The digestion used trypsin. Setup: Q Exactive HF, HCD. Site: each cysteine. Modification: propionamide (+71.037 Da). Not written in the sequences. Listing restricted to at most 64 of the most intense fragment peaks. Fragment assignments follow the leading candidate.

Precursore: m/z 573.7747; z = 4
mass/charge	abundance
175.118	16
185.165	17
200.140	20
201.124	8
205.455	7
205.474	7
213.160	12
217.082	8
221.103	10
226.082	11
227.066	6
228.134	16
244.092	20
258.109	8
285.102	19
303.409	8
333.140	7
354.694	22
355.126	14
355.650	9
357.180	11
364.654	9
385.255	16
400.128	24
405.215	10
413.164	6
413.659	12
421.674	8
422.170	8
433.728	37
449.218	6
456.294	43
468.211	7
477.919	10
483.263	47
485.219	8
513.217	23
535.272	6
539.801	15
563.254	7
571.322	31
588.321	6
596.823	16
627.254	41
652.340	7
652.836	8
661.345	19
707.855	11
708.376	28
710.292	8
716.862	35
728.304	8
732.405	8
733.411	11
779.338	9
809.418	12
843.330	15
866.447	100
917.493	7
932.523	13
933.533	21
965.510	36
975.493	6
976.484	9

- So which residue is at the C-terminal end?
  Arginine, R.

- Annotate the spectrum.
  175.118 is y1 +R, 385.255 is y3 +PI, 456.294 is y4 +A, 571.322 is y5 +D, 708.376 is y6 +H, 354.694 is y6 2+, 809.418 is y7 +T, 405.215 is y7 2+, 866.447 is y8 +G, 433.728 is y8 2+, 965.510 is y9 +V, 483.263 is y9 2+, 539.801 is y10 2+ +L, 596.823 is y11 2+ +N, 661.345 is y12 2+ +E, 285.102 is b2 +M(+15.99)H, 400.128 is b3 +D, 513.217 is b4 +L, 627.254 is b5 +N, 728.304 is b6 +T, 364.654 is b6 2+, 843.330 is b7 +D, 422.170 is b7 2+, 588.321 is y11-NH3 2+, 652.340 is y12-H2O 2+, 652.836 is y12-NH3 2+, 716.862 is y13-NH3 2+, 221.103 is b2-CH4SO, 563.254 is b5-CH4SO, 710.292 is b6-H2O, 355.650 is b6-H2O 2+, 413.164 is b7-H2O 2+, 413.659 is b7-NH3 2+, 485.219 is a4, 185.165 is internal-LV-CO, 200.140 is internal-LN-CO, 213.160 is internal-LV, 217.082 is internal-TD, 228.134 is internal-LN, 244.092 is internal-DQ, 258.109 is internal-QE, 357.180 is internal-ENL

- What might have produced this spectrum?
  M(+15.99)HDLNTDQENLVGTHDAPIR (confidence 99%)

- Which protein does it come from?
  Mitotic checkpoint protein BUB3 (BUB3, O43684), residues 81 to 100.